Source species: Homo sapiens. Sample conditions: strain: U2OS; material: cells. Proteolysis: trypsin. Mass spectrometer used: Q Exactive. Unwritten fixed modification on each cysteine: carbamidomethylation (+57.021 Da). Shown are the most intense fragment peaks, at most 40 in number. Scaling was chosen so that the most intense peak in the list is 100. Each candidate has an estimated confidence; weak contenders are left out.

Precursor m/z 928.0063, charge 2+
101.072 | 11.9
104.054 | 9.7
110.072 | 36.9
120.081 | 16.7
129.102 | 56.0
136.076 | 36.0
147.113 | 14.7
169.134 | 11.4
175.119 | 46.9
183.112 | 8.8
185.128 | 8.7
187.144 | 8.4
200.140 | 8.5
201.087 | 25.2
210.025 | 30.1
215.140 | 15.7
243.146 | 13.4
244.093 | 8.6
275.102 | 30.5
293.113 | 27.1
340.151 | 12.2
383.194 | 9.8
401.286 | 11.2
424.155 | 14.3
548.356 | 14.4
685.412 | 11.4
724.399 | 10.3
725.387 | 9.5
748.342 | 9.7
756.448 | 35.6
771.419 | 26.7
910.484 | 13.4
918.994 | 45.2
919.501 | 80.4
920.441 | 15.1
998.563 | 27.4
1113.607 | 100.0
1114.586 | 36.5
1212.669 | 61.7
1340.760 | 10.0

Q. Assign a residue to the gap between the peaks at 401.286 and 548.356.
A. Difference 147.070, in line with phenylalanine (F) (residue mass 147.068).

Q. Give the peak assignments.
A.
- y1, 175.119
- y3, 401.286
- y4, 548.356
- y5, 685.412
- y6, 756.448
- y8, 998.563
- y9, 1113.607
- y10, 1212.669
- y11, 1340.760
- y13^2, 771.419
- b2, 201.087
- b4-18, 383.194
- b7-18, 724.399
- b7-17, 725.387
- precursor-18^2, 918.994
- precursor-17^2, 919.501
- internal AL, 185.128
- internal NK, 243.146
- imm H, 110.072
- imm F, 120.081

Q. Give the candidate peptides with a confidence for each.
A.
#1 EALSNKVDELAHFLLR | 99%

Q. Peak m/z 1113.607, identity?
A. m/z 1113.607 is due to y9, that is, the last 9 residues (DELAHFLLR), charge 1+.

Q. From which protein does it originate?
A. Melanoma-associated antigen 4 (MAGEA4, P43358), residues 108 to 123.